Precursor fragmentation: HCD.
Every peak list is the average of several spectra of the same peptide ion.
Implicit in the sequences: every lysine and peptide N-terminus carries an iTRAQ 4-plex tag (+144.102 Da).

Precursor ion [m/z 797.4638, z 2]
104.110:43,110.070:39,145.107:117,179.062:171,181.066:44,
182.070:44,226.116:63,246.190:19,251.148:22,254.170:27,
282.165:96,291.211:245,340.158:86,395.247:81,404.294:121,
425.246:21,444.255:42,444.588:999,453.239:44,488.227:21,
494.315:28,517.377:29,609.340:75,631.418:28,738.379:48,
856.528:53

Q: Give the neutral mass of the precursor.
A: M = (m/z − 1.00728) × 2 = 1592.913 Da.

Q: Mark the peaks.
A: imm H (110.070) | intact tag (145.107) | a1 (254.170) | b1 (282.165) | y1 (291.211) | internal-PQN (340.158) | b2 (395.247) | y2 (404.294) | internal-PQNL (453.239) | b3 (494.315) | y3 (517.377) | b4 (609.340) | y4 (631.418) | b5 (738.379) | y6 (856.528)

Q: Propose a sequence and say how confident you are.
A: HLVDEPQNLIK
Match probability: 0.99

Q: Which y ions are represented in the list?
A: y1, y2, y3, y4 and y6.

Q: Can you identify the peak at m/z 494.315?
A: m/z 494.315: b3, the first 3 residues (HLV), charge 1+.

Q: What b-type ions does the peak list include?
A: b1, b2, b3, b4 and b5.